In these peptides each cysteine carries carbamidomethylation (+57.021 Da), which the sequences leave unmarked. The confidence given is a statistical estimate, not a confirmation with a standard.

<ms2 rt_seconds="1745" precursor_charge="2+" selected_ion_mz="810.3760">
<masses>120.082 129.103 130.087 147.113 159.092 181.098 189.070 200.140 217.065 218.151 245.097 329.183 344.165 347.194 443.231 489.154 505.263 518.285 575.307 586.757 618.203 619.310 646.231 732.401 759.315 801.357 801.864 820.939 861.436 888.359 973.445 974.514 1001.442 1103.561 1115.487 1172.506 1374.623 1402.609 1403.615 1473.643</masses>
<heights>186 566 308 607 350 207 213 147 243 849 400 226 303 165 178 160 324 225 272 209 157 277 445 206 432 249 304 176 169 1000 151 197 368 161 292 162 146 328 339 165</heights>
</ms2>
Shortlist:
1) M(ox)S(-h2o)GGWELELNGTEAK (0.85)
Elemental formula: C69H106N18O25S | Share of listed intensity explained: 74% | Bond coverage: 11 of 14 | Protein: Complement component 1 Q subcomponent-binding protein, mitochondrial (C1QBP, Q07021) | Location: 105-119 | Taxon: Homo sapiens | Neutral mass: 1618.737 Da
Fragment assignments: 888.359 -> b8 | 218.151 -> y2 | 147.113 -> y1 | 129.103 -> y1-18 | 646.231 -> b6 | 759.315 -> b7 | 1001.442 -> b9 | 159.092 -> imm(W) | 1403.615 -> b13 iso1 | 1402.609 -> b13 | 505.263 -> y5 | 130.087 -> y1-17 | 801.864 -> parent-17^2 | 1115.487 -> b10 | 619.310 -> y6 | 217.065 -> b2 | 329.183 -> y3-18 | 189.070 -> a2 | 974.514 -> y9 | 861.436 -> y8 | 347.194 -> y3 | 1473.643 -> b14 | 1172.506 -> b11 | 1103.561 -> y10 | 973.445 -> a9 | 200.140 -> y2-18

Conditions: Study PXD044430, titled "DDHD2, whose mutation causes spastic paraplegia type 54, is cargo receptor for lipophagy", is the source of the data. This sample is of Homo sapiens origin. The study sought to define the protein interaction partners of DDHD2, whose mutation causes spastic paraplegia type 54. FLAG-tagged DDHD2 was transiently expressed in 293T cells treated with oleic acid, immunoprecipitated with anti-FLAG beads, and the co-purified proteins were identified by mass spectrometry. The protease here was trypsin. Acquired on Orbitrap Fusion Lumos with HCD.